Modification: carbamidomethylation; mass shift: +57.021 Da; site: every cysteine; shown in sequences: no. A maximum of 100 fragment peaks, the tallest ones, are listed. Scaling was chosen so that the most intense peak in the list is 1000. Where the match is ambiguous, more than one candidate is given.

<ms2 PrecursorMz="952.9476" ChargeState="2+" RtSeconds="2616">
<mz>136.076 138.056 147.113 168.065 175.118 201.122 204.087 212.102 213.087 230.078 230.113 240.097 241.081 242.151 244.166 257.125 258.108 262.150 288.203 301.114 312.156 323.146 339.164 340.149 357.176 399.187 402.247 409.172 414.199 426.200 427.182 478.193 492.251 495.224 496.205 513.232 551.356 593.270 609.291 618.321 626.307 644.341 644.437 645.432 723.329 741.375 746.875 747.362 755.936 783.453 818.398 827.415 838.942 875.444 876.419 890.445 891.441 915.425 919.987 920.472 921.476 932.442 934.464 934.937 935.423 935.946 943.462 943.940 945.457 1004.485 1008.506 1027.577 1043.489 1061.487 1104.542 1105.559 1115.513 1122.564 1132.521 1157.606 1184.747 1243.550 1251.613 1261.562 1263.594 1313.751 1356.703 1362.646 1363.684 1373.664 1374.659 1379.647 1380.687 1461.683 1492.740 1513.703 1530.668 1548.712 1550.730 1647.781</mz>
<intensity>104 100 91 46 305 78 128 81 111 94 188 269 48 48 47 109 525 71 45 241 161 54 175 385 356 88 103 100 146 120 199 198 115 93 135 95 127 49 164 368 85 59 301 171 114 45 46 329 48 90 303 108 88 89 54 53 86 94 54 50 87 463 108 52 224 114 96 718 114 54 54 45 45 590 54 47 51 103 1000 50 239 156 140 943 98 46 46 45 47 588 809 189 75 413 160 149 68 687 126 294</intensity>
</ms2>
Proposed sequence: QEVSSLEAENAESENLR
Confidence in the match: 0.99
Formula: C76H125N23O34; Precursor error: +2.5 ppm; Bond coverage: 14 of 16
Identified fragments: 175.118 (y1), 201.122 (internal SL), 230.113 (a2), 240.097 (b2-H2O), 241.081 (b2-NH3), 258.108 (b2), 288.203 (y2), 339.164 (b3-H2O), 340.149 (b3-NH3), 357.176 (b3), 402.247 (y3), 426.200 (b4-H2O), 427.182 (b4-NH3), 513.232 (b5-H2O), 618.321 (y5), 747.362 (y6), 818.398 (y7), 932.442 (y8), 943.940 (parent-H2O++), 1061.487 (y9), 1132.521 (y10), 1243.550 (y11-H2O), 1261.562 (y11), 1374.659 (y12), 1461.683 (y13), 1548.712 (y14), 1647.781 (y15)

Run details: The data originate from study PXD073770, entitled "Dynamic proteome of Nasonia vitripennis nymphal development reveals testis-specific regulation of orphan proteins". Taxonomy: Nasonia vitripennis. The digesting enzyme was trypsin. Measured on Q Exactive HF.